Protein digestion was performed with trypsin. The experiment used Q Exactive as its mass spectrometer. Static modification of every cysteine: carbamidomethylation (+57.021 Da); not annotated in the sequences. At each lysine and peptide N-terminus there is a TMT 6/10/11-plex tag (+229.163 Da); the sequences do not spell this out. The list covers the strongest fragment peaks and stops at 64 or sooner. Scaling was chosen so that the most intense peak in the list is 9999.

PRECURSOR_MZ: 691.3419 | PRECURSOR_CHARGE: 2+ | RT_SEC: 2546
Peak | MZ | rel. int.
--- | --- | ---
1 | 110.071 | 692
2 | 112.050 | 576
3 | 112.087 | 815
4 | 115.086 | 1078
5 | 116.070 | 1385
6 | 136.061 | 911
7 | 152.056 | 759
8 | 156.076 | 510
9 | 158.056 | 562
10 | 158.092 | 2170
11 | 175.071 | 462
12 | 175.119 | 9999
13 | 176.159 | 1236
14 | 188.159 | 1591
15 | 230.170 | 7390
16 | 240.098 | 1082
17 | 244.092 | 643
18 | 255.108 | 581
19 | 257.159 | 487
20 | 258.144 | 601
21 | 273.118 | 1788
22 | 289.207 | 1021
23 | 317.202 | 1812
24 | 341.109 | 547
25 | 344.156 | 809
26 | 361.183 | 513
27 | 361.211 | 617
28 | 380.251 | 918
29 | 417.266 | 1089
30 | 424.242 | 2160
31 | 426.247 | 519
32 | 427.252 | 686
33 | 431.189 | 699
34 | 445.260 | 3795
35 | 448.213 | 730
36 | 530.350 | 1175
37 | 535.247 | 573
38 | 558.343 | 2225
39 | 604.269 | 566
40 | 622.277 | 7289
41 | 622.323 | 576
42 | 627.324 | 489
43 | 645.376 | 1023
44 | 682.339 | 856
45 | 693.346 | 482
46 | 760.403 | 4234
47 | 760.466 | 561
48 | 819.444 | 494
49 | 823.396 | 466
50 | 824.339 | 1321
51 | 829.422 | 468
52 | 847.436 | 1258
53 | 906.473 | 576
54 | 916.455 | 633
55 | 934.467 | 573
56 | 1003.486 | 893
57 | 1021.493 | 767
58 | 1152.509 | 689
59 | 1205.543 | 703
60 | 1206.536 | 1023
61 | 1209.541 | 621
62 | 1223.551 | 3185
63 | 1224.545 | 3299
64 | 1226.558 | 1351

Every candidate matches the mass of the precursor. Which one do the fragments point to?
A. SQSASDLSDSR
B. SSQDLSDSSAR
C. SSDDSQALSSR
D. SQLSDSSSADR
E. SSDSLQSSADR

D
Per candidate, the matched b and y ions number 3 for A, 6 for B, 2 for C, 14 for D and 8 for E.

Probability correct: 99%
Explained peaks:
m/z 112.087: immonium R-NH3
m/z 158.092: y1-NH3
m/z 175.071: internal SS
m/z 175.119: y1
m/z 230.170: tag ion
m/z 273.118: y2-NH3
m/z 289.207: a1
m/z 317.202: b1
m/z 344.156: y3-NH3
m/z 361.183: y3
m/z 417.266: a2
m/z 427.252: b2-H2O
m/z 431.189: y4-NH3
m/z 445.260: b2
m/z 448.213: y4
m/z 530.350: a3
m/z 535.247: y5
m/z 558.343: b3
m/z 604.269: y6-H2O
m/z 622.277: y6
m/z 645.376: b4
m/z 682.339: precursor-H2O++
m/z 760.403: b5
m/z 819.444: a6
m/z 824.339: y8
m/z 829.422: b6-H2O
m/z 847.436: b6
m/z 906.473: a7
m/z 916.455: b7-H2O
m/z 934.467: b7
m/z 1003.486: b8-H2O
m/z 1021.493: b8